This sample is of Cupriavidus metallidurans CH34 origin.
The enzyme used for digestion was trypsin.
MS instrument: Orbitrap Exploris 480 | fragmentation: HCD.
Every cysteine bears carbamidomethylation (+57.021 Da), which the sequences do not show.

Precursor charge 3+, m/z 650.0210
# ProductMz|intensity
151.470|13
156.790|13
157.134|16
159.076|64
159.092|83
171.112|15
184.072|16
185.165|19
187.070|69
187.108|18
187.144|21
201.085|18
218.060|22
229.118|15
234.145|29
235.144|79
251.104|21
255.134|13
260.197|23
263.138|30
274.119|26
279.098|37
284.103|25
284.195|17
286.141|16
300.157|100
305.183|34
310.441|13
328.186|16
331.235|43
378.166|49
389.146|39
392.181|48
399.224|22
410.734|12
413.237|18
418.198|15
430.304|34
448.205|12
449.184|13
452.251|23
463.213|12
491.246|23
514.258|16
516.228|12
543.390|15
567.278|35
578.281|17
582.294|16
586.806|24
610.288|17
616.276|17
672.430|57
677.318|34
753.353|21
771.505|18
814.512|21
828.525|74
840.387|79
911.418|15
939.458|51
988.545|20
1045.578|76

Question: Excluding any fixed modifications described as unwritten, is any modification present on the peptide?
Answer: None to report.

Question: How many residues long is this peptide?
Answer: Peptide length = 18 residues.

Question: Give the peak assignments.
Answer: 260.197 = y2 | 331.235 = y3 | 430.304 = y4 | 543.390 = y5 | 672.430 = y6 | 771.505 = y7 | 828.525 = y8 | 988.545 = y9 | 1045.578 = y10 | 187.070 = b2 | 300.157 = b3 | 399.224 = b4 | 514.258 = b5 | 677.318 = b6 | 159.076 = a2 | 286.141 = int(GVE) | 328.186 = int(IVD) | 378.166 = int(VDY) | 392.181 = int(DYL)

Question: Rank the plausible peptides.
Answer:
1. DAIVDYLLGCGVELVALK, near certain

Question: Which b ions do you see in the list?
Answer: b2, b3, b4, b5 and b6.

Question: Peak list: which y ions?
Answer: y2, y3, y4, y5, y6, y7, y8, y9 and y10.

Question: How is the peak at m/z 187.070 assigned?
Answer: m/z 187.070, ion b2, the first 2 residues (DA), charge 1+.